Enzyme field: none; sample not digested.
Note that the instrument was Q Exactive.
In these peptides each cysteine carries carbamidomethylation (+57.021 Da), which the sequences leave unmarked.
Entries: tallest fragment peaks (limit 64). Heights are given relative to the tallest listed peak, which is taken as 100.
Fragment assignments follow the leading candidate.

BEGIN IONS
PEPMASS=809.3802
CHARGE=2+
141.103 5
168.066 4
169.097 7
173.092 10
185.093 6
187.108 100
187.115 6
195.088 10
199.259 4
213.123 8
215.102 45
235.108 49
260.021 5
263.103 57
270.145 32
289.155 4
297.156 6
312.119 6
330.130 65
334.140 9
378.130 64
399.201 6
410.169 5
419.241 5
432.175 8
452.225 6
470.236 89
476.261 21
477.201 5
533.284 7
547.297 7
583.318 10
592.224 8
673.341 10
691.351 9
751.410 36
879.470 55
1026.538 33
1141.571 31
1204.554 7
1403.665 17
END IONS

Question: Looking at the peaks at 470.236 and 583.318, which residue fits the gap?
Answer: The gap amounts to 113.082; the matching residue is leucine or isoleucine (L/I) at residue mass 113.084.

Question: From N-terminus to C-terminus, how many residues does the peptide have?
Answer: Length: 16 residues.

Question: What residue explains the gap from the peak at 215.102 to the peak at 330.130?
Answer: A difference of 115.028 is observed; it matches aspartate (D), residue mass 115.027.

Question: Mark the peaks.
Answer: y(5) (470.24) | y(6) (583.32) | y(8) (751.41) | y(10) (879.47) | y(11) (1026.54) | y(12) (1141.57) | y(14) (1403.67) | b(2) (215.10) | b(3) (330.13) | b(4) (477.20) | b(5) (592.22) | y(5)-H2O (452.23) | b(3)-H2O (312.12) | a(2) (187.11) | int. PA-CO (141.10) | int. PA (169.10) | int. HG (195.09) | int. DF-CO (235.11) | int. DF (263.10) | int. AGPA (297.16) | int. DFA (334.14) | int. DFD (378.13) | int. FDF (410.17) | int. PAIH (419.24) | int. PAIHG (476.26)

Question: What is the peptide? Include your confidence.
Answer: DVDFDFAGPAIHGSAV - 99%